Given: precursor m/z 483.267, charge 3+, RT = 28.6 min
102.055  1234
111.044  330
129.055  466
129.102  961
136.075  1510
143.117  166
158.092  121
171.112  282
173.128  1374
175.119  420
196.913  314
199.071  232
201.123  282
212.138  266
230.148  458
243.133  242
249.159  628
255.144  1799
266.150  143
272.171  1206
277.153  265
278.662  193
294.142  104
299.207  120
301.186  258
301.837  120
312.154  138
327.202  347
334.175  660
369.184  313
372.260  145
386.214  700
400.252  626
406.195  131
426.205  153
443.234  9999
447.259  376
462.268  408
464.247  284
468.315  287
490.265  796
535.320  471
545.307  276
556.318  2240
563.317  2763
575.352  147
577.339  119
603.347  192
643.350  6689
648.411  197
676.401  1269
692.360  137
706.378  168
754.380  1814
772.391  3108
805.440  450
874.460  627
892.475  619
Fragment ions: 175.119 y(1), 272.171 y(2), 386.214 y(3), 443.234 y(4), 556.318 y(5), 278.662 y(5)++, 643.350 y(6), 772.391 y(7), 230.148 b(2), 301.186 b(3), 400.252 b(4), 563.317 b(5), 676.401 b(6), 805.440 b(7), 892.475 b(8), 158.092 y(1)-NH3, 255.144 y(2)-NH3, 369.184 y(3)-NH3, 426.205 y(4)-NH3, 754.380 y(7)-H2O, 212.138 b(2)-H2O, 545.307 b(5)-H2O, 874.460 b(8)-H2O, 372.260 a(4), 535.320 a(5), 143.117 int(AV-CO), 171.112 int(AV), 173.128 int(SI-CO), 201.123 int(SI), 243.133 int(IE), 249.159 int(YI-CO), 277.153 int(YI), 299.207 int(KAV), 334.175 int(AVY), 406.195 int(YIE), 447.259 int(AVYI), 462.268 int(KAVY), 102.055 imm E, 136.075 imm Y
Candidates, best first:
1. TKAVYIESIGNPR (high, 98%)
Theoretical neutral mass: 1446.7831 Da
Intensity explained: 89%
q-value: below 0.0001
Protein: O-acetylhomoserine aminocarboxypropyltransferase (SMACR_02379, A0A8S8ZSU4)
Protein positions: 146-158
Protein's organism: Sordaria macrospora
Measured neutral mass: 1446.779 Da

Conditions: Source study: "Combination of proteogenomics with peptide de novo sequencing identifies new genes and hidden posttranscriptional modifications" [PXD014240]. Taxonomy: Sordaria macrospora. The sample: strain: R19027 (wild type); genotype: wild type; genome: PRJNA391581; material: mycelium; time: 7 days; medium: BMM liquid medium; method: trypsin digestion, pH 8. The protease here was trypsin.